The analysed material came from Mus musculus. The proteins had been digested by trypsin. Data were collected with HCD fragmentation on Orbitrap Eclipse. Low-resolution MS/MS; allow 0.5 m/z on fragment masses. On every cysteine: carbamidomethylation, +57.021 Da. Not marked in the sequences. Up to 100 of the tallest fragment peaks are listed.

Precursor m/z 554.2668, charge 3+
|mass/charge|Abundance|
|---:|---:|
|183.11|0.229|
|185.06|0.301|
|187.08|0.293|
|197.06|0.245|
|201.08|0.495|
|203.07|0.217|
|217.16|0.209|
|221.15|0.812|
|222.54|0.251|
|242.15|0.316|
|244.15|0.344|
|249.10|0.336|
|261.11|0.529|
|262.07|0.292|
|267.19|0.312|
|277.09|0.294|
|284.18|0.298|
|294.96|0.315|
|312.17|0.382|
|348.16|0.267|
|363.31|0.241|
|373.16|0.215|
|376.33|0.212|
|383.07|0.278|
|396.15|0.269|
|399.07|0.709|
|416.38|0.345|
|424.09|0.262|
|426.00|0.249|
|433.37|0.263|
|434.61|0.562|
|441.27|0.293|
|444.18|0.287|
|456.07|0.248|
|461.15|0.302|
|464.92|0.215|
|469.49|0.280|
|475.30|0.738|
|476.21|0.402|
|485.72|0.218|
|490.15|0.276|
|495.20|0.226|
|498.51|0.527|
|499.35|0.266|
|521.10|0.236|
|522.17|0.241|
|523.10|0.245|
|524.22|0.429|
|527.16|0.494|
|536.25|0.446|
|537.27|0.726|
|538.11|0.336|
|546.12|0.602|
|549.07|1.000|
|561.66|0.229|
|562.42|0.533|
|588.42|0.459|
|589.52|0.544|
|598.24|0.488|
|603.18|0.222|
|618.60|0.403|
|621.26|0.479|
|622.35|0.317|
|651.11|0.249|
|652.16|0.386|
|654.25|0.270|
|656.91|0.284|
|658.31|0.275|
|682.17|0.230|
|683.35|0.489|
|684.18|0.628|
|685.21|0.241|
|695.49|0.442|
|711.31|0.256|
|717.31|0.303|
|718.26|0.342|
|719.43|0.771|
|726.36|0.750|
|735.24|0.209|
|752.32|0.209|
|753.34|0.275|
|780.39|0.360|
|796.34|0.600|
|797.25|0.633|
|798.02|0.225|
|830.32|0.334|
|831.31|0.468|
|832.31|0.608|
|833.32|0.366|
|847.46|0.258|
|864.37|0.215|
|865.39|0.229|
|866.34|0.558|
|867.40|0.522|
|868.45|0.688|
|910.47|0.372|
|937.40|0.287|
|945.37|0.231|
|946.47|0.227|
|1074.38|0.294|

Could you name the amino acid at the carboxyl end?
Arginine (R)

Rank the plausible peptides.
RSYEFFNELYHR (confidence 99%)

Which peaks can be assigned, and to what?
244.15 (b2) | 312.17 (y2) | 416.38 (y6++) | 475.30 (y3) | 536.25 (b4) | 537.27 (b8++) | 588.42 (y4) | 683.35 (b5) | 717.31 (y5) | 753.34 (y11++) | 830.32 (b6) | 831.31 (y6)

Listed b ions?
b2, b4, b5, b6 and b8.

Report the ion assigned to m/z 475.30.
m/z 475.30 is y3: the last 3 residues (YHR), charge 1+.

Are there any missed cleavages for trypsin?
Count: 1. Location: after R1.